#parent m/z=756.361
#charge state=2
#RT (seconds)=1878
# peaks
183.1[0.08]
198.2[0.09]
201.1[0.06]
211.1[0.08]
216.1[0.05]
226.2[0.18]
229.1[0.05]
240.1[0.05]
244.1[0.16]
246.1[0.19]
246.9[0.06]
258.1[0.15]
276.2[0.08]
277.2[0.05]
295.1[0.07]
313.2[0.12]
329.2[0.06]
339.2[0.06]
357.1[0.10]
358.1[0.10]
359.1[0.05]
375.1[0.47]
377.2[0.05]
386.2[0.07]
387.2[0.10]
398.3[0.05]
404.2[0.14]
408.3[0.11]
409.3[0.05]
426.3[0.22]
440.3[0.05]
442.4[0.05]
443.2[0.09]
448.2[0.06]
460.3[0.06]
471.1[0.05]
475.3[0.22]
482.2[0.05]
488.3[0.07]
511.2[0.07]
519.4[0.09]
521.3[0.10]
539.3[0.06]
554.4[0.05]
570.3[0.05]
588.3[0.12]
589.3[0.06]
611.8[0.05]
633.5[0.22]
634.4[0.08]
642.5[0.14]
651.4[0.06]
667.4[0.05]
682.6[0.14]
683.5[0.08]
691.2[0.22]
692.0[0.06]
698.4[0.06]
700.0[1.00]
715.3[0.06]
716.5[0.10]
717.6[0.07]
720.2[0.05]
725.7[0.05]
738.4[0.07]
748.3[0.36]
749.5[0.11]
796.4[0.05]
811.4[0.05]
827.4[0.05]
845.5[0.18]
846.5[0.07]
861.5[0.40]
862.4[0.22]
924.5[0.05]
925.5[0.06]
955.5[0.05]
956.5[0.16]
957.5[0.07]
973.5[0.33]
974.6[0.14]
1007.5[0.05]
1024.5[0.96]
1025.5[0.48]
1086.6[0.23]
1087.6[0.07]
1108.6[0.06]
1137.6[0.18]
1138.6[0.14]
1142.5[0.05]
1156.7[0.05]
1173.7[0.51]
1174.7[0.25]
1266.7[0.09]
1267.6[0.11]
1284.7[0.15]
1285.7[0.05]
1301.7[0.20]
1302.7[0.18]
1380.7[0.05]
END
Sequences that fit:
  MNEIYLDNAATTR | 0.99
Mods: none
Monoisotopic mass: 1510.7086 Da
Intensity explained: 34%
Cleavages seen: 11 of 12
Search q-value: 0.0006
Observed mass: 1510.707 Da
Residues whose order the peaks leave open: T12-R13
Peaks accounted for:
1024.5 → y9
1025.5 → y9 M+1
375.1 → b3
861.5 → y8
748.3 → y7
633.5 → y6
246.1 → b2
1137.6 → y10
1138.6 → y10 M+1
749.5 → y7 M+1
358.1 → b3-17
357.1 → b3-18
1266.7 → y11
519.4 → y5
634.4 → y6 M+1
276.2 → y2
488.3 → b4
651.4 → b5
448.2 → y4
460.3 → a4
229.1 → b2-17
377.2 → y3
1007.5 → y9-17
1380.7 → y12

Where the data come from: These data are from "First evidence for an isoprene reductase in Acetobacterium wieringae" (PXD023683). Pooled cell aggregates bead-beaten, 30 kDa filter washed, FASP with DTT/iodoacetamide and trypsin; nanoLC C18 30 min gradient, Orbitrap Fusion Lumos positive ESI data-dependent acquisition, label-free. Recorded for this sample: organism: enrichment culture (Acetobacterium wieringae and Comamonas sp.); material: cells; medium: H2/bicarbonate minimal medium; treatment: isoprene; time: 10 days. Proteolysis was carried out with trypsin. The spectra come from Orbitrap Fusion Lumos, and fragmentation was by HCD. Fragment tolerance: 0.5 m/z.